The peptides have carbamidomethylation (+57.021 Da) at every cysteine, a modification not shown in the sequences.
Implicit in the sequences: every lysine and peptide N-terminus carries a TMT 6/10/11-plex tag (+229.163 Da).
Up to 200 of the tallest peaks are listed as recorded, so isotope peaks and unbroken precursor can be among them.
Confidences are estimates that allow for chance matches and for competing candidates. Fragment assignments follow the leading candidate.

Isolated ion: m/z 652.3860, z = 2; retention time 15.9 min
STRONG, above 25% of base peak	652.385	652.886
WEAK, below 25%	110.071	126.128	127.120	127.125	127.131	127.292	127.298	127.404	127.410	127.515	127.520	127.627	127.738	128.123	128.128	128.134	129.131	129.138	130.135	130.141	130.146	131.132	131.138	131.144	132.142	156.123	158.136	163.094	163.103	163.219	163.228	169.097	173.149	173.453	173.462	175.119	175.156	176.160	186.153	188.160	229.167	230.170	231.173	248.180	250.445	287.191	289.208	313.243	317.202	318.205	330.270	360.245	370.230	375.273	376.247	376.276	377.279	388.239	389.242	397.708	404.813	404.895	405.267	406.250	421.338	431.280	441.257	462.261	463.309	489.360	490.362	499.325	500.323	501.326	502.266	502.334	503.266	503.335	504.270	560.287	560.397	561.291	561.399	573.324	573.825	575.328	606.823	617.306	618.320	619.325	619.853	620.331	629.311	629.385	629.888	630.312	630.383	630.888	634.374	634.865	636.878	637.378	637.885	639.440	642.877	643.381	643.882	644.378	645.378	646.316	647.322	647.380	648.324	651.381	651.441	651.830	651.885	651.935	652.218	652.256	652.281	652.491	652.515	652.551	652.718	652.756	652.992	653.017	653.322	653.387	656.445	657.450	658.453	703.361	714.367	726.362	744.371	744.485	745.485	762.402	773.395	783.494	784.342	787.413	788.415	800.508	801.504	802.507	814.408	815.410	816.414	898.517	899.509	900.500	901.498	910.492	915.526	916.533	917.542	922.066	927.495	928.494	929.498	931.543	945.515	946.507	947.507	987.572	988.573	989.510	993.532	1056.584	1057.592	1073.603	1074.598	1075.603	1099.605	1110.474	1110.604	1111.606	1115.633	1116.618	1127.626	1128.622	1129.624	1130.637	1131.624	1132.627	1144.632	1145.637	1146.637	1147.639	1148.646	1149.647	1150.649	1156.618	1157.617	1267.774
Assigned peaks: 376.276 is y1, 489.360 is y2, 560.397 is y3, 657.450 is y4, 744.485 is y5, 801.504 is y6, 916.533 is y7, 987.572 is y8, 317.202 is b1, 388.239 is b2, 503.266 is b3, 560.287 is b4, 647.322 is b5, 744.371 is b6, 815.410 is b7, 928.494 is b8, 639.440 is y4-H2O, 783.494 is y6-H2O, 898.517 is y7-H2O, 899.509 is y7-NH3, 370.230 is b2-H2O, 629.311 is b5-H2O, 726.362 is b6-H2O, 910.492 is b8-H2O, 289.208 is a1, 360.245 is a2, 619.325 is a5, 787.413 is a7, 900.500 is a8, 643.381 is p-H2O++, 652.385 is p++, 169.097 is internal-PA, 230.170 is intact tag, 126.128 is reporter, 127.120 is reporter, 127.125 is reporter, 127.131 is reporter, 128.123 is reporter, 128.128 is reporter, 128.134 is reporter, 129.131 is reporter, 129.138 is reporter, 130.135 is reporter, 130.141 is reporter, 130.146 is reporter, 131.132 is reporter, 131.138 is reporter, 131.144 is reporter, 132.142 is reporter 13C, 231.173 is intact tag 13C, 318.205 is b1 13C, 377.279 is y1 13C, 389.242 is b2 13C, 490.362 is y2 13C, 504.270 is b3 13C, 561.291 is b4 13C, 561.399 is y3 13C, 620.331 is a5 13C, 630.312 is b5-H2O 13C, 643.882 is p-H2O++ 13C, 648.324 is b5 13C, 658.453 is y4 13C, 745.485 is y5 13C, 788.415 is a7 13C, 802.507 is y6 13C, 816.414 is b7 13C, 901.498 is a8 13C, 917.542 is y7 13C, 929.498 is b8 13C, 988.573 is y8 13C
Best candidate: SADGSPALK
Est. probability: 99%
Alternatives: -
Molecular formula: C51[13C]8H100N12[15N]2O18
Monoisotopic mass: 1302.7549 Da
Error: +1.9 ppm
Bond coverage: 8 of 8
Protein's organism: Homo sapiens
Residues the ladder does not order: none

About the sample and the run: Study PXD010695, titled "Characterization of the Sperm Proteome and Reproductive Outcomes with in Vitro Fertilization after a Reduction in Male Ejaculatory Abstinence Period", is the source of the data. In terms of species, the sample is from Homo sapiens. Experimental condition: material: sperm from semen; clinical group: normal. Digestion of the proteins employed trypsin. The peptide ions were fragmented by HCD; the mass spectrometer was Orbitrap Fusion.